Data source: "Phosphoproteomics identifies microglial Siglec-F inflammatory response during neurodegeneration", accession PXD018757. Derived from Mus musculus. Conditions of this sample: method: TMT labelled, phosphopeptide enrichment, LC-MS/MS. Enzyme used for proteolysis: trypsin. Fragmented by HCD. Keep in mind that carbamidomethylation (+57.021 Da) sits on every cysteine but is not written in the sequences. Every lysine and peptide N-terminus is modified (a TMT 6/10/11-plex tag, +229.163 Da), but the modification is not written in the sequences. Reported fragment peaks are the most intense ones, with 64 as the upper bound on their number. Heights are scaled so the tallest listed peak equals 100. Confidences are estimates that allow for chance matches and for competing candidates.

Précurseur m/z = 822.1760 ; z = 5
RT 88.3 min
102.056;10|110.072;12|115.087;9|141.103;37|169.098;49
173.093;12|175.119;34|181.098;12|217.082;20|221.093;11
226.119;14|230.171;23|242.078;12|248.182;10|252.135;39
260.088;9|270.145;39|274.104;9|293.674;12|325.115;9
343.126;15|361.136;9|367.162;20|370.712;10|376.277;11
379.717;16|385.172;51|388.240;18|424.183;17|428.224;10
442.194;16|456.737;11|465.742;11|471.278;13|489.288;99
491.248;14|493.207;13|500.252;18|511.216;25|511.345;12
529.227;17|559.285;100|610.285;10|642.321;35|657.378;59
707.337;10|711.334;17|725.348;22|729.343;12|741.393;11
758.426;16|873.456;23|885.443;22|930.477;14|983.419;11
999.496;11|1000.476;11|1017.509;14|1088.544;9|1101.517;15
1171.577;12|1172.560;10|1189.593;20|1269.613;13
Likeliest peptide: SATPATDGSATPATDGSVTPATDGSIT(+79.97)PATDGSVT(+79.97)PATDR (outside chance, 35%); else SATPATDGSATPATDGSVT(+79.97)PATDGSITPATDGSVT(+79.97)PATDR (outside chance, 25%); else SATPATDGSATPATDGS(+79.97)VTPATDGSITPATDGSVT(+79.97)PATDR (outside chance, 10%); else SATPATDGSATPATDGSVTPATDGS(+79.97)ITPATDGSVT(+79.97)PATDR (outside chance, 10%)
Precursor neutral mass: 4105.844 Da
Ion assignments for the first candidate: 559.285 = y5, 489.288 = b3, 657.378 = b5, 385.172 = PATD internal, 169.098 = PA internal, 252.135 = ATP-18 internal, 270.145 = ATP internal, 141.103 = PA-28 internal, 642.321 = y6-98, 175.119 = y1, 230.171 = whole tag, 873.456 = b7, 885.443 = y9-98, 217.082 = TD internal, 1189.593 = b11, 388.240 = b2, 529.227 = PATDGS internal, 442.194 = PATDG internal, 758.426 = b6, 1101.517 = y11-98, 1017.509 = b9, 930.477 = b8, 1269.613 = y13-98, 471.278 = b3-18, 1171.577 = b11-18, 173.093 = AT internal, 242.078 = DGS-18 internal, 1000.476 = y10-98, 983.419 = y9, 999.496 = b9-18, 741.393 = y7-98, 1172.560 = y12-98, 274.104 = TDG internal, 1088.544 = b10, 260.088 = DGS internal, 361.136 = TDGS internal